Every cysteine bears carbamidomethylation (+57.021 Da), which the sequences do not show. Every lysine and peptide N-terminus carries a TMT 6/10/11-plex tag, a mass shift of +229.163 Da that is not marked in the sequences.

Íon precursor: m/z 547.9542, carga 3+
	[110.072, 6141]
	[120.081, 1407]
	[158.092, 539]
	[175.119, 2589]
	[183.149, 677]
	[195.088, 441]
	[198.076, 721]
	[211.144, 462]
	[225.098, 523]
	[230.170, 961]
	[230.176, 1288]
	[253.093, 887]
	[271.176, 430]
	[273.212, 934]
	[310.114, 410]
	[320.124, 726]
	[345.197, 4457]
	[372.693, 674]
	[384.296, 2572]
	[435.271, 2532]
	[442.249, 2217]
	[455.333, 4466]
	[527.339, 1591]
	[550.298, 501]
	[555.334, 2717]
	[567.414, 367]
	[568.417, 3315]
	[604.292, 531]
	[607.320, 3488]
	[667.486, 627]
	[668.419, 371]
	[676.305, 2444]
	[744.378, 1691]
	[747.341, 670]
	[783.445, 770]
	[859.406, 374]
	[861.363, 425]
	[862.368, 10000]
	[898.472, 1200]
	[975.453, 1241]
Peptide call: DPLLDDHGDFIR
Assignment confidence: confident, 99%
PTMs: only the fixed ones | Calculated monoisotopic mass: 1640.8361 Da | Backbone bonds with an ion: 10 of 11 | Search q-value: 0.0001 | Source protein: Unconventional myosin-VI (MYO6, Q9UM54) | Protein positions: 308-319 | Organism: Homo sapiens | Observed mass: 1640.841 Da | Order not shown by the fragments: F10-I11
Identified fragments: imm. H = 110.072, imm. F = 120.081, y1-NH3 = 158.092, y1 = 175.119, PL-CO internal = 183.149, HG internal = 195.088, PL internal = 211.144, DH-CO internal = 225.098, cleaved tag = 230.170, DH internal = 253.093, y2-NH3 = 271.176, DHG internal = 310.114, GDF internal = 320.124, b1 = 345.197, y6^2 = 372.693, y3 = 435.271, b2 = 442.249, a3 = 527.339, y4 = 550.298, b3 = 555.334, b9^2 = 604.292, y5 = 607.320, b4 = 668.419, y6 = 744.378, b5 = 783.445, y7 = 859.406, b6 = 898.472

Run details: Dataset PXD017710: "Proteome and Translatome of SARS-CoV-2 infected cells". Organism of origin: Homo sapiens. Sample details: run type: fraction series; material: cells; fraction: 1. Digestion protease: trypsin. For these measurements the instrument was Q Exactive HF and fragmentation was done by HCD.